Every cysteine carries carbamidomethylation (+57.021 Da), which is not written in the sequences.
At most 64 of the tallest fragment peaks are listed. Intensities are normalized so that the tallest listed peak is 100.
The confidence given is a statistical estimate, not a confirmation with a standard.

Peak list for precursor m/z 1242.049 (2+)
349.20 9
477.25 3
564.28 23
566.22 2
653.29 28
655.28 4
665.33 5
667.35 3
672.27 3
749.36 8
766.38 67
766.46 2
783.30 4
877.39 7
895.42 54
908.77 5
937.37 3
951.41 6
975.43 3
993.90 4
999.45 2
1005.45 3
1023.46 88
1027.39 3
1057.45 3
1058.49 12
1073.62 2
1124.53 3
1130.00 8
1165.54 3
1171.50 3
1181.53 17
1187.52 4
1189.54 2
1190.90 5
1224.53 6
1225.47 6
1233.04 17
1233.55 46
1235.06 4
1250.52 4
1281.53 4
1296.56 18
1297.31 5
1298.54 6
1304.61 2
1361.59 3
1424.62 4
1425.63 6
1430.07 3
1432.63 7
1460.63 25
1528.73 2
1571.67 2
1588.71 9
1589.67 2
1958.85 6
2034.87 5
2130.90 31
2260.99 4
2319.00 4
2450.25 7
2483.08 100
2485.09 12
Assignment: [-17.0265]-QLQDGQIEYEDGTPCTTSQMAK (0.95)
PTMs: cyclisation to pyroglutamate on the N-terminus; Monoisotopic mass: 2482.0628 Da; Explained intensity: 78%; Bond coverage: 14 of 21; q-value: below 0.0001; Residues the ladder does not order: Q1-L2, D4-G5, P14-T16, Q19-K22
Peaks accounted for:
477.25: y4
564.28: y5
665.33: y6
1023.46: y9
1124.53: y10
1181.53: y11
1296.56: y12
1425.63: y13
1958.85: y17
2130.90: y19
1130.00: y20^2
653.29: b6
766.38: b7
895.42: b8
1058.49: b9
1187.52: b10
1460.63: b13
1005.45: y9-H2O
1571.67: y14-NH3
999.45: y18-H2O^2
1057.45: y19-NH3^2
749.36: b7-NH3
2319.00: b21-H2O
1432.63: a13
1233.04: parent-H2O^2
1233.55: parent-NH3^2
2483.08: parent

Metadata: Origin (species): Phytophthora nicotianae. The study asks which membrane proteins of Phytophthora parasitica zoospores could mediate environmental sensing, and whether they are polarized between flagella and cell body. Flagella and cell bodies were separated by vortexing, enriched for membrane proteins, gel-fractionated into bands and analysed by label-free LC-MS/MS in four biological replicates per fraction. Flagella and cell bodies separated, membrane proteins enriched (Mem-PER kit), SDS-PAGE gel bands trypsin-digested, C18 desalted; nanoElute C18 Aurora column, timsTOF Pro, positive DDA-PASEF, PEAKS label-free quantification. Conditions of this sample: material: zoospore flagella membrane fraction; time: zoospore stage; medium: V8 liquid medium, then 2% water agar for 7 days, zoospores released in water; extract: membrane-enriched (Mem-PER), SDS-PAGE gel band in-gel tryptic digest. Digestion protease: trypsin. Which instrument? timsTOF Pro.